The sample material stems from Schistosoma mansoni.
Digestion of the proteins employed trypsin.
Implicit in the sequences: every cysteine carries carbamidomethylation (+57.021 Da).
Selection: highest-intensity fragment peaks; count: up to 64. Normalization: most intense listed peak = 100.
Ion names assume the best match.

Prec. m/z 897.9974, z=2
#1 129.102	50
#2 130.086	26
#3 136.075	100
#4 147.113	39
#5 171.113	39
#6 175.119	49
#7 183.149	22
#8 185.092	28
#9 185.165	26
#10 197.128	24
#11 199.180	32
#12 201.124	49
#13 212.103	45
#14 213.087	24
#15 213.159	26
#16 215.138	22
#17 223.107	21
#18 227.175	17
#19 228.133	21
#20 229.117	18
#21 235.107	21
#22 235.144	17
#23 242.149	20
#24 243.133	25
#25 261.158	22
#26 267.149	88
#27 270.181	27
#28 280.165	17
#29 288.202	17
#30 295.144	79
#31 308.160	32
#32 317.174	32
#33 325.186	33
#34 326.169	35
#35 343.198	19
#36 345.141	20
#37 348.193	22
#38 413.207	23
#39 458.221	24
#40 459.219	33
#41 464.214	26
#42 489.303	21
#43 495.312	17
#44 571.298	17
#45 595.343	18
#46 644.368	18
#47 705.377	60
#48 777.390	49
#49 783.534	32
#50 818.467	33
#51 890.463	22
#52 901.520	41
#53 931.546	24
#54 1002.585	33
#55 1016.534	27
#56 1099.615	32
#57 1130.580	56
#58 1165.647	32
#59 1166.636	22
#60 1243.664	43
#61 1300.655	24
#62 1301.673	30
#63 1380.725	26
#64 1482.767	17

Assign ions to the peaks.
ion	m/z
y1-H2O	129.102
y1-NH3	130.086
immonium Y	136.075
y1	147.113
b2-H2O	212.103
b2-NH3	213.087
b3-H2O	325.186
b3-NH3	326.169
b3	343.198
internal SEQ	345.141
internal LYA	348.193
b4-NH3	413.207
y4	489.303
y6	705.377
y7	818.467
y8	931.546
y9	1002.585
y10	1165.647

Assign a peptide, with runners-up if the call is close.
QTLSSLYAIISEQLTK
Certainty: confident, 99%

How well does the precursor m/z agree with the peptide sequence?
From the calculated m/z, 897.9960, an error of +1.5 ppm follows.

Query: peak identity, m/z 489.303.
For m/z 489.303, the assignment is y4: the last 4 residues (QLTK), charge 1+.

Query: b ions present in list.
b3.